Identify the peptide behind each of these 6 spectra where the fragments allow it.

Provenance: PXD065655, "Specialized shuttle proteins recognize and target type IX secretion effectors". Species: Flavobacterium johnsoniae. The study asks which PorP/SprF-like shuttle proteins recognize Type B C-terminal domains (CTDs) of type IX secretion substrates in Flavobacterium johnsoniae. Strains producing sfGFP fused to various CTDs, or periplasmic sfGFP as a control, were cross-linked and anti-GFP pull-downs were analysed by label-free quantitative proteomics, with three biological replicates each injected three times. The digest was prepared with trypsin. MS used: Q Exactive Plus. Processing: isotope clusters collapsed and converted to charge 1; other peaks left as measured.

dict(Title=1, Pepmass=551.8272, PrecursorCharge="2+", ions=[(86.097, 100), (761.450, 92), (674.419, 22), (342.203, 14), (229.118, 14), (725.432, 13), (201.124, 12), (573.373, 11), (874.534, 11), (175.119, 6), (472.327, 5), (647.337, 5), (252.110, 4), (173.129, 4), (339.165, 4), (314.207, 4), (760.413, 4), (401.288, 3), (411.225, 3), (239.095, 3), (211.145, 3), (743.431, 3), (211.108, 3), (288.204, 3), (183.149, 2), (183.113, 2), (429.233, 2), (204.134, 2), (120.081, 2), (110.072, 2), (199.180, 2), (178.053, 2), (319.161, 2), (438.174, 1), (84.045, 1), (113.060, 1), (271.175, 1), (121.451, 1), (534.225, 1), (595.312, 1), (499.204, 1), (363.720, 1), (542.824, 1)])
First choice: [+27.9949]-SIISTTALIR
Confidence: moderate
Other contenders: S[+27.9949]IISTTALIR [very low]
Observed mass: 1101.640 Da
Peak labels, assuming the first:
  86.097 immonium L/I
  175.119 y1
  201.124 a2
  211.108 b2-H2O
  229.118 b2
  271.175 y2-NH3
  288.204 y2
  314.207 a3
  342.203 b3
  401.288 y3
  411.225 b4-H2O
  429.233 b4
  472.327 y4
  542.824 precursor-H2O^2
  573.373 y5
  674.419 y6
  743.431 y7-H2O
  761.450 y7
  874.534 y8

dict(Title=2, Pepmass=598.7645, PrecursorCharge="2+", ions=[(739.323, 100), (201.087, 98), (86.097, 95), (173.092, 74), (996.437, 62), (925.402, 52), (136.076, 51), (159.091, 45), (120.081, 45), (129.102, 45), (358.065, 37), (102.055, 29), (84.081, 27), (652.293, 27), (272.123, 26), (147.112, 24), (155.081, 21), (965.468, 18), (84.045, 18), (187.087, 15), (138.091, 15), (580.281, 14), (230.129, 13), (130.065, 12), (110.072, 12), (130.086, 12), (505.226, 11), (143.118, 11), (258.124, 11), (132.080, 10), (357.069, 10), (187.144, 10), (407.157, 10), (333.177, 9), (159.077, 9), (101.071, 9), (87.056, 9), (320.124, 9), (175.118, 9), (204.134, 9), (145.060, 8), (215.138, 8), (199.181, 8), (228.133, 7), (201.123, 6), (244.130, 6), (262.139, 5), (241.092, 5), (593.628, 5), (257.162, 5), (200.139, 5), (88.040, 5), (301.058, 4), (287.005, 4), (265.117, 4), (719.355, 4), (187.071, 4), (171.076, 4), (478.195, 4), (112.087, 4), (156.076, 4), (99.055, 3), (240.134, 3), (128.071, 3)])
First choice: AEAWSFD[+57.0215]ADK
Confidence: high
Explained intensity: 63%
Cleavages seen: 8 of 9
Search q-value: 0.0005
Observed mass: 1195.514 Da
Order taken from the database: A1-E2
Peak labels:
  84.045 immonium E-H2O
  84.081 immonium K-NH3
  88.040 immonium D
  102.055 immonium E
  120.081 immonium F
  129.102 y1-H2O
  130.086 y1-NH3
  147.112 y1
  159.077 int(AD-CO)
  159.091 immonium W
  173.092 a2
  187.071 int(AD)
  201.087 b2
  230.129 int(AW-CO)
  244.130 a3
  258.124 int(AW)
  262.139 y2
  272.123 b3
  320.124 int(FD[+57.0215])
  333.177 y3
  407.157 int(SFD[+57.0215])
  478.195 int(SFD[+57.0215]A)
  505.226 y4
  652.293 y5
  739.323 y6
  925.402 y7
  996.437 y8

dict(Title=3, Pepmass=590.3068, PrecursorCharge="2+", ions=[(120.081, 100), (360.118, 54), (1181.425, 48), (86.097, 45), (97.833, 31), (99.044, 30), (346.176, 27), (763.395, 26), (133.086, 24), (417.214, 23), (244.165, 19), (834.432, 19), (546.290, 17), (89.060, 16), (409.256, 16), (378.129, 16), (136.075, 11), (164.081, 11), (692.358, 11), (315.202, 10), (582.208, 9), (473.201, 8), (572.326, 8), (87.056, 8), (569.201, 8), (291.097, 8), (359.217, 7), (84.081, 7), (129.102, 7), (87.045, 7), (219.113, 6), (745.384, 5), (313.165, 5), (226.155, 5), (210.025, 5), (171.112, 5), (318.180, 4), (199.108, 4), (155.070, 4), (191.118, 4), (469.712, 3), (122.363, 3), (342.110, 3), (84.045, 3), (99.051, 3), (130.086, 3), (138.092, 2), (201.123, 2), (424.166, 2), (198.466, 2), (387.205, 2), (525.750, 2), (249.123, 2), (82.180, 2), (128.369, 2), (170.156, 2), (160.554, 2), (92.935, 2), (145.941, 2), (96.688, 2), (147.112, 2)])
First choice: [+27.9949]-GIFAATFEAPK
Confidence: high
Explained intensity: 46%
Cleavages seen: 7 of 10
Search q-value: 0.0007
Taxon: Flavobacterium johnsoniae
Observed mass: 1178.599 Da
Order taken from the database: G1-I2, T6-E8
Peak labels:
  84.045 immonium E-H2O
  84.081 immonium K-NH3
  86.097 immonium L/I
  120.081 immonium F
  129.102 y1-H2O
  130.086 y1-NH3
  147.112 y1
  171.112 a2
  191.118 int(FA-CO)
  199.108 b2
  219.113 int(FA)
  226.155 y2-H2O
  244.165 y2
  249.123 int(TF)
  315.202 y3
  318.180 a3
  346.176 b3
  417.214 b4
  692.358 y6
  745.384 y7-H2O
  763.395 y7
  834.432 y8

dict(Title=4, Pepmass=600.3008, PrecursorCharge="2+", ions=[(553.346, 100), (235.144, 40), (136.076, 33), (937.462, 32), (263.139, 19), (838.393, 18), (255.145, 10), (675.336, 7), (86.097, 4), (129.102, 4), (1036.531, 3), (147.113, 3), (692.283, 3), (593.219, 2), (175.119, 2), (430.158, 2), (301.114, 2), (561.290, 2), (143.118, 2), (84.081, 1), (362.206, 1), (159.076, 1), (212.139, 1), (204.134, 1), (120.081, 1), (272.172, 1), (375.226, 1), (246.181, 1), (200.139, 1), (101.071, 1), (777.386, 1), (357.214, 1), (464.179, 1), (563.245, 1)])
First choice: YVVYNE[+57.0215]EVK
Confidence: moderate
Observed mass: 1198.587 Da
Peak labels:
  84.081 immonium K-NH3
  129.102 y1-H2O
  136.076 immonium Y
  147.113 y1
  235.144 a2
  246.181 y2
  263.139 b2
  301.114 int(NE[+57.0215])
  357.214 y3-H2O
  362.206 b3
  375.226 y3
  430.158 int(NE[+57.0215]E)
  464.179 int(YNE[+57.0215])
  561.290 y4
  563.245 int(VYNE[+57.0215])
  593.219 int(YNE[+57.0215]E)
  675.336 y5
  838.393 y6
  937.462 y7
  1036.531 y8

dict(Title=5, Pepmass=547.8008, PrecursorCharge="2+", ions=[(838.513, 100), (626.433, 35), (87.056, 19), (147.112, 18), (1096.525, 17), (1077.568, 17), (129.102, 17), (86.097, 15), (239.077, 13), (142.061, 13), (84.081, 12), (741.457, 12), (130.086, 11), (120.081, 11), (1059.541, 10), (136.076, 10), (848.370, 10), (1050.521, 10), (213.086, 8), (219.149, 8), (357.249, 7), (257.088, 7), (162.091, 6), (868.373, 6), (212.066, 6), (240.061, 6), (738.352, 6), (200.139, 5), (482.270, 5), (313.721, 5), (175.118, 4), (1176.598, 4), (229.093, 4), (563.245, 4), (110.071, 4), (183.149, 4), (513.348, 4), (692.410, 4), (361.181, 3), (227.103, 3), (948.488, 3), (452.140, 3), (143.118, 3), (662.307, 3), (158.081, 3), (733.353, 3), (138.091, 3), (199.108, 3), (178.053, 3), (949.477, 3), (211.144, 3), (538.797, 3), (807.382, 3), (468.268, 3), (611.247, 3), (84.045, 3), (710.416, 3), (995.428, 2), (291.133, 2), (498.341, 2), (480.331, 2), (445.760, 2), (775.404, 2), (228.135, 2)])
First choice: [+27.9949]-NNPDLRPIK
Confidence: moderate
Observed mass: 1093.587 Da
Peak labels:
  84.081 immonium K-NH3
  86.097 immonium L/I
  87.056 immonium N
  129.102 y1-H2O
  130.086 y1-NH3
  147.112 y1
  183.149 int(PI-CO)
  211.144 int(PI)
  213.086 int(PD)
  229.093 a2
  239.077 b2-H2O
  240.061 b2-NH3
  257.088 b2
  313.721 y5^2
  357.249 y3
  452.140 b4-NH3
  468.268 y8-NH3^2
  480.331 int(LRPI)
  482.270 int(PDLR)
  513.348 y4
  538.797 precursor-H2O^2
  626.433 y5
  692.410 int(PDLRPI)
  738.352 b6
  741.457 y6
  838.513 y7
  948.488 b8

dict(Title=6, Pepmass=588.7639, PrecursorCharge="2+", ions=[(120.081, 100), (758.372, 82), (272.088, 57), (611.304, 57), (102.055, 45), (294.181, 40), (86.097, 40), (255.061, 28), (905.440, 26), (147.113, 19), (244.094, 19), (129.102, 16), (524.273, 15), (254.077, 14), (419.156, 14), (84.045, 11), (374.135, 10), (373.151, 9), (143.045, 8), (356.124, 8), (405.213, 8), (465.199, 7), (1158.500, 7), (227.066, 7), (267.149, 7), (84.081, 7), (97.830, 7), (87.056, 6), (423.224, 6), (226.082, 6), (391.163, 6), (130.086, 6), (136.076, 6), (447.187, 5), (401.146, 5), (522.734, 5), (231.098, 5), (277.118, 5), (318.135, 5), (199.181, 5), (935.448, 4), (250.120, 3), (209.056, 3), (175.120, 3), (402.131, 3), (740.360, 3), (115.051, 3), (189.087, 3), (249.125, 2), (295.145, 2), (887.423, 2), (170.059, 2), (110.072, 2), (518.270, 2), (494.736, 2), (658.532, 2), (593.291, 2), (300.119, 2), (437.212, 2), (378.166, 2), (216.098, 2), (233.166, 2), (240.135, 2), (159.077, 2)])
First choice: [+27.9949]-NEFFSTEFK
Confidence: low
Observed mass: 1175.513 Da
Peak labels:
  84.045 immonium E-H2O
  84.081 immonium K-NH3
  87.056 immonium N
  102.055 immonium E
  115.051 a1
  120.081 immonium F
  129.102 y1-H2O
  130.086 y1-NH3
  143.045 b1
  147.113 y1
  189.087 int(ST)
  231.098 int(TE)
  244.094 a2
  249.125 int(EF-CO)
  254.077 b2-H2O
  255.061 b2-NH3
  267.149 int(FF-CO)
  272.088 b2
  277.118 int(EF)
  294.181 y2
  295.145 int(FF)
  378.166 int(TEF)
  391.163 a3
  401.146 b3-H2O
  402.131 b3-NH3
  405.213 y3-H2O
  419.156 b3
  423.224 y3
  465.199 int(FSTE)
  524.273 y4
  593.291 y5-H2O
  611.304 y5
  740.360 y6-H2O
  758.372 y6
  887.423 y7-H2O
  905.440 y7